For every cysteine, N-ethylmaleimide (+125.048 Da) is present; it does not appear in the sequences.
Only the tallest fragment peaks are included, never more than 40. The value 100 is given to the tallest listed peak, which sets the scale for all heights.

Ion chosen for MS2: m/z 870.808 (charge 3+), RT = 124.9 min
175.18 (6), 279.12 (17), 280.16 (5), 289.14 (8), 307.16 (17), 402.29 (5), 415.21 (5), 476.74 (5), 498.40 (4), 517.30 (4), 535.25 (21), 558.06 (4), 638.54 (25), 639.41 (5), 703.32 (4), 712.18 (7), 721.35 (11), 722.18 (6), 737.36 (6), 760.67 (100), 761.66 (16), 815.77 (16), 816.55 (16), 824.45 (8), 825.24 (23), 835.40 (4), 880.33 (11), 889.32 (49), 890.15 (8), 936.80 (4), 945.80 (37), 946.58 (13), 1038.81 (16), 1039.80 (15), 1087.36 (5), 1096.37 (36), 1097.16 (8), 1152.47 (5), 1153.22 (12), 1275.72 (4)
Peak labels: [(175.18, "y1 +R"), (498.40, "y4 +PLL"), (1275.72, "y12"), (638.54, "y12 2+"), (712.18, "y13 2+ +F"), (760.67, "y14 2+ +P"), (824.45, "y15 2+ +Q"), (889.32, "y16 2+ +E"), (945.80, "y17 2+ +L"), (1038.81, "y18 2+ +W"), (1096.37, "y19 2+ +D"), (1152.47, "y20 2+ +L"), (307.16, "b2 +[+42.0106]-TY"), (535.25, "b4 +LD"), (721.35, "b5 +W"), (815.77, "y15-H2O 2+"), (936.80, "y17-H2O 2+"), (1087.36, "y19-H2O 2+"), (289.14, "b2-H2O"), (402.29, "b3-H2O"), (517.30, "b4-H2O"), (279.12, "a2"), (880.33, "y16-H2O 2+ or y16-NH3 2+"), (722.18, "b5 isotope")]
Suggested sequence: [+42.0106]-TYLDWLEQPFPGAVPSLRPLLR
Match probability: 70%

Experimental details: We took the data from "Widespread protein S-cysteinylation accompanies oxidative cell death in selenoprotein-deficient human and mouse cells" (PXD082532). The study's record names Homo sapiens and Mus musculus. Digestion protease: trypsin. For these measurements the instrument was Orbitrap Fusion Lumos and fragmentation was done by HCD. The fragment scans are low resolution (about ±0.5 m/z).